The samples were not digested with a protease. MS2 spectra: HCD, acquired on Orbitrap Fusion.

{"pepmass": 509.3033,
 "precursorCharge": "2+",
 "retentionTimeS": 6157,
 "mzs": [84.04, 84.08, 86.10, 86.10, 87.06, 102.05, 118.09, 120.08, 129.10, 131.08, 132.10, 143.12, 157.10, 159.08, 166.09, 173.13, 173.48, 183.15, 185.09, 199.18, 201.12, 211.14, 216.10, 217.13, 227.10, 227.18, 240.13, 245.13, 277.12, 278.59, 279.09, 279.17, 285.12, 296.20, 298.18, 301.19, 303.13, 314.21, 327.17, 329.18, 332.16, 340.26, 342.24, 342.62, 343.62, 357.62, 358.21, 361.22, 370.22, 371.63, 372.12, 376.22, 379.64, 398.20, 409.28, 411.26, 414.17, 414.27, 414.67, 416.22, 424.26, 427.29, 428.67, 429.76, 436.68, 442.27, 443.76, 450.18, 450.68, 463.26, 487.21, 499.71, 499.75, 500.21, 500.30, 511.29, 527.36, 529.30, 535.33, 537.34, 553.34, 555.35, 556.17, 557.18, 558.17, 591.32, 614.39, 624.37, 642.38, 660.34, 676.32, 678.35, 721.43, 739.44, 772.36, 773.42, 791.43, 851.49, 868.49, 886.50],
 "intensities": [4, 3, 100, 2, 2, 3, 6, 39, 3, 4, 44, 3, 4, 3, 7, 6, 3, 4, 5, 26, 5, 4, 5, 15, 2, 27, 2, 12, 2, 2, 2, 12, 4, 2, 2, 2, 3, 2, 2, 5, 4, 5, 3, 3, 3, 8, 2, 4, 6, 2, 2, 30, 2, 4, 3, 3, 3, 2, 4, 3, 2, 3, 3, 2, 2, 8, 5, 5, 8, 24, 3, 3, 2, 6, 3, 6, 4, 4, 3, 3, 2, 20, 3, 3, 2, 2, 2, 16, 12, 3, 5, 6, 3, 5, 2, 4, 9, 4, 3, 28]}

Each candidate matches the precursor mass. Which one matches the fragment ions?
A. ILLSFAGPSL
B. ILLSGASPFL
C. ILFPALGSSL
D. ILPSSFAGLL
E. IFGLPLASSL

ILLSGASPFL, option B. b and y ions that find a matching peak: 8 for A, 14 for B, 4 for C, 6 for D and 2 for E.

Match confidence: 99%
Peaks accounted for:
mz,ion
86.10,imm L/I
132.10,y1
120.08,imm F
376.22,y3
886.50,b9
227.18,b2
199.18,a2
463.26,y4
555.35,b6
624.37,b7-H2O
217.13,int PF-CO
245.13,int PF
642.38,b7
279.17,y2
791.43,y8
678.35,y7
173.13,int LS-CO
739.44,b8
201.12,int LS
329.18,int LSGA
216.10,int SGA
340.26,b3
185.09,int SP
773.42,y8-H2O
131.08,int AS-CO
157.10,int SP-CO
332.16,int SPF
527.36,a6
868.49,b9-H2O
500.30,parent-H2O++
427.29,b4
660.34,y7-H2O
537.34,b6-H2O
303.13,int SGAS
159.08,int AS
409.28,b4-H2O
721.43,b8-H2O
614.39,a7
296.20,int LLS-H2O
314.21,int LLS
591.32,y6
358.21,y3-H2O